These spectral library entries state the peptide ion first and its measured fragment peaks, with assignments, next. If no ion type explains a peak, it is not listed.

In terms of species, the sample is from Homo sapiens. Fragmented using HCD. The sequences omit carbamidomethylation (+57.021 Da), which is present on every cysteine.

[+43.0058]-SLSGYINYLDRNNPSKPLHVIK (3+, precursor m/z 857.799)
1. 226.119,999 b2-H2O
2. 1164.627,806 y20 2+
3. 370.172,763 b4-H2O
4. 954.526,756 y16 2+
5. 706.461,598 y6
6. 173.128,576 internal LS-CO
7. 129.102,568 y1-H2O
8. 1011.068,560 y17 2+
9. 1121.112,529 y19 2+
10. 136.076,436 Imm-Y
11. 147.113,317 y1
12. 388.183,290 b4
13. 447.271,287 internal PLHV
14. 260.197,266 y2
15. 496.323,264 y4
16. 313.151,264 b3-H2O
17. 1018.641,237 y9
18. 1092.603,228 y18 2+
19. 348.203,217 internal PLH
20. 244.129,207 b2
21. 331.160,197 b3
22. 1112.595,187 y19-NH3 2+
23. 201.124,186 internal LS
24. 897.504,181 y15 2+
25. 1156.115,172 y20-NH3 2+
26. 946.017,170 y16-NH3 2+
27. 308.124,147 internal SGY
28. 815.975,144 y14 2+
29. 701.919,135 y12 2+
30. 237.135,134 internal HV
31. 551.247,124 b5
32. 560.357,122 internal PLHVI
33. 240.135,117 internal LSG-H2O
34. 130.087,114 y1-NH3
35. 242.187,108 y2-H2O
36. 258.145,108 internal LSG
37. 421.209,99 internal LSGY
38. 660.384,98 internal PSKPLH
39. 359.266,97 y3
40. 391.198,96 internal YIN
41. 834.558,92 y7
42. 509.826,91 y9 2+
43. 313.187,90 internal PSK
44. 921.589,90 y8
45. 209.140,84 internal HV-CO
46. 1002.559,77 y17-NH3 2+
47. 350.220,76 internal LHV
48. 228.135,75 internal IN
Chance of being right: 99%